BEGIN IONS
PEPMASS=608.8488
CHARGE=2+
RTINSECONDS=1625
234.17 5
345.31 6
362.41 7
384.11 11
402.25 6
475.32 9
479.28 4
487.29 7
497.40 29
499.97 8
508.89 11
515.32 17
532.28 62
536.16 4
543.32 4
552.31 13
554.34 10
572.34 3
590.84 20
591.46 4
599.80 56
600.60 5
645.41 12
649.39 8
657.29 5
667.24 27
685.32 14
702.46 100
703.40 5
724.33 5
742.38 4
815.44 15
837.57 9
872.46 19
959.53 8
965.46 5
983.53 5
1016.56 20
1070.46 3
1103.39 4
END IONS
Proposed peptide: LSGSGIGIGLQSK, near certain, 99%
PTMs: none
Molecular formula: C52H93N15O18
Mass error: +0.6 ppm
Explained intensity: 83%
Backbone bonds with an ion: 12 of 12
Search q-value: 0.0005
Source protein: Propanediol dehydratase medium subunit (pduD, A0A1F2PFP7)
Residues: 113-125
Organism: Acetobacterium wieringae
Precursor neutral mass: 1215.683 Da
Fragment ions:
  234.17 y2+
  362.41 y3+
  475.32 y4+
  532.28 y5+
  645.41 y6+
  702.46 y7+
  815.44 y8+
  872.46 y9+
  959.53 y10+
  1016.56 y11+
  508.89 y11++
  552.31 y12++
  402.25 b5+
  515.32 b6+
  572.34 b7+
  685.32 b8+
  742.38 b9+
  983.53 b11+
  1070.46 b12+
  543.32 y12-H2O++
  384.11 b5-H2O+
  497.40 b6-H2O+
  554.34 b7-H2O+
  724.33 b9-H2O+
  837.57 b10-H2O+
  965.46 b11-H2O+
  487.29 a6+
  599.80 parent-H2O++
  703.40 y7+ iso1

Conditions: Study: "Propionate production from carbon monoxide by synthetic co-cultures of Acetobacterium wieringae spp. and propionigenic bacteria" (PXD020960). Species listed for the study: Acetobacterium wieringae and Anaerotignum neopropionicum DSM 3847. Sample details: strain: Acetobacterium wieringae strain JM + Anaerotignum neopropionicum DSM 3847; material: cell pellet; treatment: carbon monoxide with 20 mM acetate; medium: basal medium with 1 mM formate, 0.1 g/L yeast extract, 20 mM acetate, CO/N2/CO2 (50:30:20) headspace; time: day 15; extract: SDS lysate, in-gel trypsin digest; fraction: gel slice 3. The protease here was trypsin. Mass spectrometer: LTQ Orbitrap. Fragmentation method: CID. Fragments were measured at unit resolution, so match them within 0.5 m/z.